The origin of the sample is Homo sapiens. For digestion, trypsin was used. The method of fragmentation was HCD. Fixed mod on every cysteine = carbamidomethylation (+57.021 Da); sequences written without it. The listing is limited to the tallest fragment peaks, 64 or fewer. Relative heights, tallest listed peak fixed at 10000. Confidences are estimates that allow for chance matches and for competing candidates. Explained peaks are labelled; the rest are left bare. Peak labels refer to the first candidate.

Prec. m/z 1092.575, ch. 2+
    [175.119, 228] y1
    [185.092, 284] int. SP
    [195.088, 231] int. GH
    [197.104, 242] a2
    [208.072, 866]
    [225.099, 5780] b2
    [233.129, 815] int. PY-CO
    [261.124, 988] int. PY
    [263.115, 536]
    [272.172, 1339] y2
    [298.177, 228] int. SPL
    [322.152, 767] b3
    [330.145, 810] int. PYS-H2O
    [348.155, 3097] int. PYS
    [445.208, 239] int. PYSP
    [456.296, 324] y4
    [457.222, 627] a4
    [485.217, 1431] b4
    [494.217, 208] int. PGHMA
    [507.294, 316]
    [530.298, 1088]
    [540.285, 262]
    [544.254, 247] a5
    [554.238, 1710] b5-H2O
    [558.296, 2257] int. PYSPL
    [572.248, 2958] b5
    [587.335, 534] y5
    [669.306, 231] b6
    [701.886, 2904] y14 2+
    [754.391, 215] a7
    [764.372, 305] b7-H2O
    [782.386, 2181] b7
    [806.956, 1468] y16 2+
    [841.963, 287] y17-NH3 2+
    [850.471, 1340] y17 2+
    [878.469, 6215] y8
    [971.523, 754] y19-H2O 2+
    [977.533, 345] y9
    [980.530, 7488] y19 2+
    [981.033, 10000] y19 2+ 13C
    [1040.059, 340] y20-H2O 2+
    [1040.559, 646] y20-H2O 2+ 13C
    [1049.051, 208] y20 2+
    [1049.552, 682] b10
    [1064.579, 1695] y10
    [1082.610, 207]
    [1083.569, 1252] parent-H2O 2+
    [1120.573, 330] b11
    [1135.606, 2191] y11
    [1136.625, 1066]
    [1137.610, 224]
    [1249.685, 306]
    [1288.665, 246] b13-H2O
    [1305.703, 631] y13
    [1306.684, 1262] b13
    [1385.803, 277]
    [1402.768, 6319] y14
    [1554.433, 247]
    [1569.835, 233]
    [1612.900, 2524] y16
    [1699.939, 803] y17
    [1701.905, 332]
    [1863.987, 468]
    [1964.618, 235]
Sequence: SHPYSPLPGLASVPGHMALPR
Conf.: very strong, 99%
Alternative assignments: none found
Chemical formula: C99H154N28O26S | Calculated monoisotopic mass: 2183.1310 Da | Share of listed intensity explained: 92% | Backbone bonds with an ion: 16 of 20 | Protein: Fos-related antigen 2 (FOSL2, P15408) | Species: Homo sapiens | Precursor neutral mass: 2183.135 Da